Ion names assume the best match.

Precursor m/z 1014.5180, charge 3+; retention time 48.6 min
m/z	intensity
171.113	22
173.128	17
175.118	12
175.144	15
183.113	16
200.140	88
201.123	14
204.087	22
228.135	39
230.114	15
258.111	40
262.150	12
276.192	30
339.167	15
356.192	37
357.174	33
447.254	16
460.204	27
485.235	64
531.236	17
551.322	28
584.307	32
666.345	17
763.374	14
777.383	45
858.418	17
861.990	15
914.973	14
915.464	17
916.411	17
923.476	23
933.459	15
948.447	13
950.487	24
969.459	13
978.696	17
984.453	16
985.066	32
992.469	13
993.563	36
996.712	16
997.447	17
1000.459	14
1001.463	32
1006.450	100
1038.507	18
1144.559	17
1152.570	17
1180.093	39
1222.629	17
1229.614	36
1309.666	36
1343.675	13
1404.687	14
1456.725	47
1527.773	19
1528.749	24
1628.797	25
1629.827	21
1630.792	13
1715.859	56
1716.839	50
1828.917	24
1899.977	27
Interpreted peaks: y5 551.322, y6 +D 666.345, y8 +KE 923.476, y9 +D 1038.507, y11 +AL 1222.629, y12 +S 1309.666, y13 +F 1456.725, y14 +A 1527.773, y15 +T 1628.797, y16 +S 1715.859, y16++ 858.418, y17 +L 1828.917, y17++ 914.973, y18 +A 1899.977, y18++ 950.487, y22++ 1144.559, y23++ +A 1180.093, y24++ +V 1229.614, y26++ +EV 1343.675, b2 +NI 228.135, b3 +Q 356.192, b4 +E 485.235, b5 +V 584.307, y7-H2O 777.383, b3-NH3 339.167, a2 200.140, int VA 171.113, int LS-CO 173.128, int LS-H2O 183.113, int LS 201.123, int QE-CO 230.114, int QE 258.111, int QEV 357.174
Interpretation: NIQEVVASSDVALSTAFSALDKEDTGFVK (0.99)
Elemental formula: C133H213N33O48; Calculated mass: 3040.5241 Da; Precursor error: +2.7 ppm; Intensity explained: 59%; Cleavages seen: 18 of 28; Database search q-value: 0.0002; Protein match: EF-hand calcium-binding domain-containing protein 6 (EFCAB6, A0A8U0SB24); Location: 1088-1116; Order not fixed by the main ion series: N1-I2, S8-V11, A19-L20, K22-E23, T25-K29

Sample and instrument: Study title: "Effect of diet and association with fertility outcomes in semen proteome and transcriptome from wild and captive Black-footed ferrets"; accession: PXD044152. The analysed material came from Mustela nigripes. Conditions of this sample: material: semen (pooled by diet group); method: C18 nanoLC 60 min, Orbitrap Exploris 480, data-dependent acquisition. Enzymatic digestion was performed using trypsin.